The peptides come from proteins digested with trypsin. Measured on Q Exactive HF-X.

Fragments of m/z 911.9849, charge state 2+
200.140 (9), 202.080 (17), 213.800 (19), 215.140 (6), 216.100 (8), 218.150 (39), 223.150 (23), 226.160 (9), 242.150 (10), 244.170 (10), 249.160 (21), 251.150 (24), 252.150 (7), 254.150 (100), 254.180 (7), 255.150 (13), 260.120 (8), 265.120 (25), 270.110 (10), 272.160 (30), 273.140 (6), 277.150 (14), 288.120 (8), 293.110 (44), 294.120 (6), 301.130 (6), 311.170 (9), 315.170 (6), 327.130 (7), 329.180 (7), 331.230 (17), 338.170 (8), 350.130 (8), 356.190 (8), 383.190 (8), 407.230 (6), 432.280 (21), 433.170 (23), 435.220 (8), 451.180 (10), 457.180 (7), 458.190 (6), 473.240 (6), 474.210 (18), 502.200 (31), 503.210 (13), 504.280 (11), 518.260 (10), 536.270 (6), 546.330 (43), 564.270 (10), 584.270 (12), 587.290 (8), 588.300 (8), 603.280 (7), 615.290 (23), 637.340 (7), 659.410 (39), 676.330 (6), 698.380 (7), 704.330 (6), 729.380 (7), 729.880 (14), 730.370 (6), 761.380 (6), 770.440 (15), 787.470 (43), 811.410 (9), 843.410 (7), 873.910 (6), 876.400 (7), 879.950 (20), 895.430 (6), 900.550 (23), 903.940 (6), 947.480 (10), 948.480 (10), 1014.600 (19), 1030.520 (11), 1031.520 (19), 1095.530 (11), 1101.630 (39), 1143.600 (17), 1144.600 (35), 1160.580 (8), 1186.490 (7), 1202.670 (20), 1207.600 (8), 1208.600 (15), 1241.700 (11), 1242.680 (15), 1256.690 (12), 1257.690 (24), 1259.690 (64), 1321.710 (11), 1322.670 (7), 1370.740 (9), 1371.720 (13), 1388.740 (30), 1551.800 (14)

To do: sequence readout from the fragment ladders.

The precursor at m/z 911.9849 with charge 2+ has a neutral mass of 1821.955 Da.

y ladder, starting at 19.018 for water plus a proton, read from the C-terminus:
y2 218.150: +199.132 = maybe A + K; order not shown
y3 331.230: +113.080 = L/I
y4 432.280: +101.050 = T
y5 546.330: +114.050 = N
y6 659.410: +113.080 = L/I
y7 787.470: +128.060 = Q
y8 900.550: +113.080 = L/I
y9 1014.600: +114.050 = N
y10 1101.630: +87.030 = S
y11 1202.670: +101.040 = T
y12 1259.690: +57.020 = G
y13 1388.740: +129.050 = E
y14 1551.800: +163.060 = Y
The whole peptide (MH+) lies 271.16 above the last y ion, matching a gap that this step does not resolve

b series | from N-terminus | start H+ (1.007):
b(n) 272.160: +271.153 = a gap that this step does not resolve
b(n) 435.220: +163.060 = Y
b(n) 564.270: +129.050 = E

The steps fix [gap 271.153]YEGTSNLQLNTL[gap 199.132], where a mass stands for residues that they leave open. Leu and Ile weigh the same, so both are written L.

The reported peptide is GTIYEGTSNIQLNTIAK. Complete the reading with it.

GTI accounts for the 271.153 gap (calc. 271.153).
AK accounts for the 199.132 gap (calc. 199.132).
The peptide's calculated mass is 1821.947 Da.

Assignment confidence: 0.99
Annotated peaks:
mz,ion
200.14,y2-H2O+
202.08,internal SN
215.14,internal TI
216.10,internal NT
218.15,y2+
242.15,internal IQ
244.17,a3+
254.15,b3-H2O+
270.11,internal EGT-H2O
272.16,b3+
288.12,internal EGT
311.17,internal LNT-H2O
329.18,internal LNT
331.23,y3+
356.19,internal NIQ
407.23,a4+
432.28,y4+
435.22,b4+
451.18,internal YEGT
536.27,a5+
546.33,y5+
564.27,b5+
603.28,b6-H2O+
659.41,y6+
704.33,b7-H2O+
770.44,y7-NH3+
787.47,y7+
900.55,y8+
1014.60,y9+
1101.63,y10+
1202.67,y11+
1241.70,y12-H2O+
1242.68,y12-NH3+
1259.69,y12+
1370.74,y13-H2O+
1371.72,y13-NH3+
1388.74,y13+
1551.80,y14+